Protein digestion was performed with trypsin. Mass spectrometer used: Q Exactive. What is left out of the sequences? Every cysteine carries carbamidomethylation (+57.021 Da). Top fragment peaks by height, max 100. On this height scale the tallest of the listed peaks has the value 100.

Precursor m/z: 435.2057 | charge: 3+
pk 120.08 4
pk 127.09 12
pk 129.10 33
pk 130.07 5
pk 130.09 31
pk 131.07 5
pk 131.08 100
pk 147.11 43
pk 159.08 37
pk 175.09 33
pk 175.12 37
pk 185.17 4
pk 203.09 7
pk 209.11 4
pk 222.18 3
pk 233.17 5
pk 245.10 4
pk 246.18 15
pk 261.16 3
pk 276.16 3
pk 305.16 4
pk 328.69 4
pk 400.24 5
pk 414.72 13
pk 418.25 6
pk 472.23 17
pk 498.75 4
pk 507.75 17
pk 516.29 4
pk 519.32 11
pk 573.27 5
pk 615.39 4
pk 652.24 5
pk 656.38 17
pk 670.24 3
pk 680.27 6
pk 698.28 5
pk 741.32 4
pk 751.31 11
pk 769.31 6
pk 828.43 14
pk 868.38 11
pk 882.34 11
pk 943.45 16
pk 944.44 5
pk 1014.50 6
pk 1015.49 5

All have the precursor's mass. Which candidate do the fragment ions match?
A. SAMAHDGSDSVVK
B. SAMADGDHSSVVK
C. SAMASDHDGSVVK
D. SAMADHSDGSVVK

B; SAMADGDHSSVVK.

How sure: firm
Annotated peaks: 131.08 = a2, 147.11 = y1, 159.08 = b2, 175.09 = internal AM-28, 129.10 = y1-18, 130.09 = y1-17, 656.38 = y6, 507.75 = y10^2, 472.23 = y9^2, 943.45 = y9, 246.18 = y2, 828.43 = y8, 414.72 = y8^2, 519.32 = y5, 203.09 = internal AM, 1014.50 = y10, 573.27 = y11^2, 498.75 = y10-18^2, 328.69 = y6^2